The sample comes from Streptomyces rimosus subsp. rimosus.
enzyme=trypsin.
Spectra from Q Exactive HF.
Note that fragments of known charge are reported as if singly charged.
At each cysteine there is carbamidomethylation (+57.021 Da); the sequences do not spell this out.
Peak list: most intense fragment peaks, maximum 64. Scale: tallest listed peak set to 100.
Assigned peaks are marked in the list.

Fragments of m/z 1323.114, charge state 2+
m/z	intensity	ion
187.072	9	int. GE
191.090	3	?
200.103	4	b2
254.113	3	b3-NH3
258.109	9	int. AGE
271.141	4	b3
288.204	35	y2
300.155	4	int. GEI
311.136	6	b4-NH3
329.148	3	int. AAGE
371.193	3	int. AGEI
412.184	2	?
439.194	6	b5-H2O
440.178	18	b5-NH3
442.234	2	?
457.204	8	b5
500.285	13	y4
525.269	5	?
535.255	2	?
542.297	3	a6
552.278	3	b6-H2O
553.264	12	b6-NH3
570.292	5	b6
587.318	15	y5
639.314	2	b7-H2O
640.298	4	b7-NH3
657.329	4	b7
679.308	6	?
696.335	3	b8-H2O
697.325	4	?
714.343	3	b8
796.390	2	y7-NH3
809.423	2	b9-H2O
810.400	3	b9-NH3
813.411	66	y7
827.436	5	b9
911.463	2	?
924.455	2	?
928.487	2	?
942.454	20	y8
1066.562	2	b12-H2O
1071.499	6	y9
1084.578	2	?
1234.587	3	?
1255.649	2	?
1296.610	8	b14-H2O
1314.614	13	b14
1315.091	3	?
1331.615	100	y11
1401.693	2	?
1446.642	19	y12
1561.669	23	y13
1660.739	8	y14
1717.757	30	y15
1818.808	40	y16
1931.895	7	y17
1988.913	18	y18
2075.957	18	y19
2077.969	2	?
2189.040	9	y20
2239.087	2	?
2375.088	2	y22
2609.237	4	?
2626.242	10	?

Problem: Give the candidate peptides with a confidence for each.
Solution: QAAGEISGLTGVDDPYEEPESPDLR
Match probability: 99%